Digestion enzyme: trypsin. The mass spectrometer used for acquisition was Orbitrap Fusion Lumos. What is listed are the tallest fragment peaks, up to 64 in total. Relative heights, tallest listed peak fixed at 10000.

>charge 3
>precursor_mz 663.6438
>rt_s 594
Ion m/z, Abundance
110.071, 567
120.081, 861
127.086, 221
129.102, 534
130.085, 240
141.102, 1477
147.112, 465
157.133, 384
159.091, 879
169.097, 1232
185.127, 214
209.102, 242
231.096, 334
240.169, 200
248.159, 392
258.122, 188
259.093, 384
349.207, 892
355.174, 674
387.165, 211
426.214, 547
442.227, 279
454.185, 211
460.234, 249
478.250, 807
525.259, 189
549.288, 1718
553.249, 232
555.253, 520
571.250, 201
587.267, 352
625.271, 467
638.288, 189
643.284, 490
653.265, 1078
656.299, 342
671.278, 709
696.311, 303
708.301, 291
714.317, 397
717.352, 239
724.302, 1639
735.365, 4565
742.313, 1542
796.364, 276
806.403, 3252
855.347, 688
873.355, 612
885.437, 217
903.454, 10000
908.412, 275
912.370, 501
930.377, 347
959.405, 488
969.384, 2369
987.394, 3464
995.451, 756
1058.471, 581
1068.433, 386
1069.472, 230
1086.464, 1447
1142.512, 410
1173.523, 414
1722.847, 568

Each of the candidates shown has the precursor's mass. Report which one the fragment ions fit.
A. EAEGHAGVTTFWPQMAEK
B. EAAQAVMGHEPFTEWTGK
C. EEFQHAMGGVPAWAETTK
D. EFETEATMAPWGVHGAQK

Final answer: C, EEFQHAMGGVPAWAETTK.

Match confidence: confident
Peaks accounted for: 110.071 (imm. H), 120.081 (imm. F), 129.102 (y1-H2O+), 130.085 (y1-NH3+), 141.102 (internal-PA-CO), 147.112 (y1+), 159.091 (imm. W), 169.097 (internal-PA), 209.102 (internal-HA), 231.096 (a2+), 248.159 (y2+), 258.122 (internal-AW), 259.093 (b2+), 349.207 (y3+), 355.174 (internal-PAW), 387.165 (internal-WAE), 426.214 (internal-PAWA), 460.234 (y4-H2O+), 478.250 (y4+), 549.288 (y5+), 555.253 (internal-PAWAE), 643.284 (a5+), 653.265 (b5-H2O+), 656.299 (internal-PAWAET), 671.278 (b5+), 714.317 (a6+), 717.352 (y6-H2O+), 724.302 (b6-H2O+), 735.365 (y6+), 742.313 (b6+), 806.403 (y7+), 855.347 (b7-H2O+), 873.355 (b7+), 885.437 (y8-H2O+), 903.454 (y8+), 912.370 (b8-H2O+), 930.377 (b8+), 959.405 (a9+), 969.384 (b9-H2O+), 987.394 (b9+), 1058.471 (a10+), 1086.464 (b10+)